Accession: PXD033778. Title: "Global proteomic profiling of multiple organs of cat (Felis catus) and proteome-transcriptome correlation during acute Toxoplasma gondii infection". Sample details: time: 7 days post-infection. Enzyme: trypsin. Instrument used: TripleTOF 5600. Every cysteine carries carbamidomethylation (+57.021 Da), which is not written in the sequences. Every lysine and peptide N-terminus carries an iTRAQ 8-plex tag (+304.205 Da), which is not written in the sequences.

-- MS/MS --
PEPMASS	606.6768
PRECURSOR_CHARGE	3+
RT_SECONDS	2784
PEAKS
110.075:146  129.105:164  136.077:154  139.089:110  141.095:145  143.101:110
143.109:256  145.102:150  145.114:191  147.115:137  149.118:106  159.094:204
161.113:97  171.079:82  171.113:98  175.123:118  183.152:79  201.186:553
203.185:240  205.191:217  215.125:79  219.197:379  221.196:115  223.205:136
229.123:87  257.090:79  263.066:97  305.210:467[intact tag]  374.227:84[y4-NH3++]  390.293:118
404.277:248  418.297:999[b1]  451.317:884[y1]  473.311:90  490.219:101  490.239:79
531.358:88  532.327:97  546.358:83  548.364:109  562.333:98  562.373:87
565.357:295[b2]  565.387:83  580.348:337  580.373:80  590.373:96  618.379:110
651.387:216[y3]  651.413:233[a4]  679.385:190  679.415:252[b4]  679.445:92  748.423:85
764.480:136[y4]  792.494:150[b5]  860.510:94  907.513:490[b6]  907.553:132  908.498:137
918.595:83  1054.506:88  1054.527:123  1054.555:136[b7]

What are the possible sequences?
IFGGLDM[Oxidation]LAEK [99%]

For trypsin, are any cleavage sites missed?
Missed cleavages: none.